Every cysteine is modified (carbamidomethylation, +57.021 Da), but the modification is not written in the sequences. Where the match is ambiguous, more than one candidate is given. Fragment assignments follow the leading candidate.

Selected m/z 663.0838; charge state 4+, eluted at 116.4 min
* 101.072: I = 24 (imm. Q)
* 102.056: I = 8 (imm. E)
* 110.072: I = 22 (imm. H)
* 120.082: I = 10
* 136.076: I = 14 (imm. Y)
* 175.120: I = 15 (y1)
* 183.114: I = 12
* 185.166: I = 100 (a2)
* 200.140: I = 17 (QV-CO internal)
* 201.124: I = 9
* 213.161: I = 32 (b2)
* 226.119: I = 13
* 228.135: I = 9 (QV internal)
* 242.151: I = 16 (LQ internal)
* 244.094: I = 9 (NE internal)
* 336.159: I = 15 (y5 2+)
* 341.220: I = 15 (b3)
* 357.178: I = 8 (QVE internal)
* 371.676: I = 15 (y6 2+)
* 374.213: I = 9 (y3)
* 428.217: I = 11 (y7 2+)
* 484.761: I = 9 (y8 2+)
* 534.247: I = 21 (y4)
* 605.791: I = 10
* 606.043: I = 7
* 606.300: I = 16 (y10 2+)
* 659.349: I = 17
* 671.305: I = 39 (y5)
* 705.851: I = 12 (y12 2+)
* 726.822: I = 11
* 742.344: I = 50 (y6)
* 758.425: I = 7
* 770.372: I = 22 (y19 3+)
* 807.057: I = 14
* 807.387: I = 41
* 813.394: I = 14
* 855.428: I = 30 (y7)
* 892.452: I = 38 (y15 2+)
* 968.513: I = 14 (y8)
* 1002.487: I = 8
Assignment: VLQVECHPYLAQNELIAHCQAR (0.99)
Modified residues: only the fixed ones; Chemical formula: C114H181N35O34S2; Mass error: +4.1 ppm; Bonds covered: 12 of 21; Protein: Aldo-keto reductase family 1 member A1 (AKR1A1, P14550); Protein positions: 182-203; Measured neutral mass: 2648.306 Da

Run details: The specimen is from Homo sapiens. Experimental condition: material: colorectal tissue, microdissected cells (FFPE); clinical group: cancer. Fragmentation = HCD.